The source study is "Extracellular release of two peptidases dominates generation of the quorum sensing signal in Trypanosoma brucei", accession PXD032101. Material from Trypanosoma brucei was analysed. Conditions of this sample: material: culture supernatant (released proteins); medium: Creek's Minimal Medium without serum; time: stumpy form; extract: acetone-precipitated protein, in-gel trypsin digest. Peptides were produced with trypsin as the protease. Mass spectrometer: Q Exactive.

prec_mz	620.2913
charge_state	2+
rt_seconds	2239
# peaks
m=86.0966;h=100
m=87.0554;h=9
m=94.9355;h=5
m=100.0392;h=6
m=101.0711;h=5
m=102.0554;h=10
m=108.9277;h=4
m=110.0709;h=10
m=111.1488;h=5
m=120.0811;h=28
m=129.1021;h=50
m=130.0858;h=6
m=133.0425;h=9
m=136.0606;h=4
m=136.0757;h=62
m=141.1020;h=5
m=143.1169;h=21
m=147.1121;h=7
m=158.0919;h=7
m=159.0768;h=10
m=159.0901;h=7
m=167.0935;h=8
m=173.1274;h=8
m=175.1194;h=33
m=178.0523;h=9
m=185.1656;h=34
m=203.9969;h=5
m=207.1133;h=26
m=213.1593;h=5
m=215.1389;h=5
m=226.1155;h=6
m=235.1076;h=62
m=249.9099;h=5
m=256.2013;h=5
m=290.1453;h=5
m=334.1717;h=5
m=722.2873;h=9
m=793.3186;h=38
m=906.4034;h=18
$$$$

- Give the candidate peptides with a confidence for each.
  #1 YAVIASC[Carbamidomethyl]GQDR - 99%

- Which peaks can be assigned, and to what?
  175.1194  y(1)
290.1453  y(2)
722.2873  y(6)
793.3186  y(7)
906.4034  y(8)
235.1076  b(2)
334.1717  b(3)
158.0919  y(1)-NH3
207.1133  a(2)
159.0768  int(AS)
185.1656  int(VI-CO)
213.1593  int(VI)
86.0966  imm. L/I
101.0711  imm. Q
133.0425  imm. C(cam)
136.0757  imm. Y

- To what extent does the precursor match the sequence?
  The error is -2.7 ppm, given a calculated m/z of 620.2930.

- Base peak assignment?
  m/z 86.0966 represents imm. L/I, namely the immonium ion of leucine or isoleucine.

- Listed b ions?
  b2 and b3.

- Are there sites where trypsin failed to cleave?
  Missed cleavages: none.